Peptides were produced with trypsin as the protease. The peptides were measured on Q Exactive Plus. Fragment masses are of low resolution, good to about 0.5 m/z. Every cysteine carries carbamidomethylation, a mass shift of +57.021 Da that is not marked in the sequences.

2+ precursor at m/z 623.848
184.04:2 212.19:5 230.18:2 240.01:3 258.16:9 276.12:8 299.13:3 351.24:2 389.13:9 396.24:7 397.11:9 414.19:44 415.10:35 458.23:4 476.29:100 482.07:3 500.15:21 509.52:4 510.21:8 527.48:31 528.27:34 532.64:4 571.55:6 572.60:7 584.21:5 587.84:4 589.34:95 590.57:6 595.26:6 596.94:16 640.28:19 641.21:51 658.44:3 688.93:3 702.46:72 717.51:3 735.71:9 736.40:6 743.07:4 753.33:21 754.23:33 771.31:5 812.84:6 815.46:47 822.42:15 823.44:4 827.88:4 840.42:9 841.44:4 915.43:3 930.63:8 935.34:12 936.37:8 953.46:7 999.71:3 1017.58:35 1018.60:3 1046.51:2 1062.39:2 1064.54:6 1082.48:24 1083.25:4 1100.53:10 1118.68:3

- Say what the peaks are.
  y2 +EK at 276.12; y3 +L at 389.13; y4 +S at 476.29; y5 +L at 589.34; y6 +L at 702.46; y7 +L at 815.46; y8 +D at 930.63; y9 +S at 1017.58; y10 +T at 1118.68; b2 +QT at 230.18; b6 at 658.44; b7 +L at 771.31; b10 +SLE at 1100.53; y2-18 at 258.16; y4-18 at 458.23; b2-18 at 212.19; b3-18 at 299.13; b4-18 at 414.19; b5-17 at 528.27; b6-18 at 640.28; b7-18 at 753.33; b8-18 at 840.42; b9-18 at 953.46; b10-18 at 1082.48; y9 13C at 1018.60

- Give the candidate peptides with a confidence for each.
  QTSDLLLSLEK (confident, 99%)

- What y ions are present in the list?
  y2, y3, y4, y5, y6, y7, y8, y9 and y10.

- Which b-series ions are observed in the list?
  b2, b6, b7 and b10.

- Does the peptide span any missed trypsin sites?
  Missed sites: 0.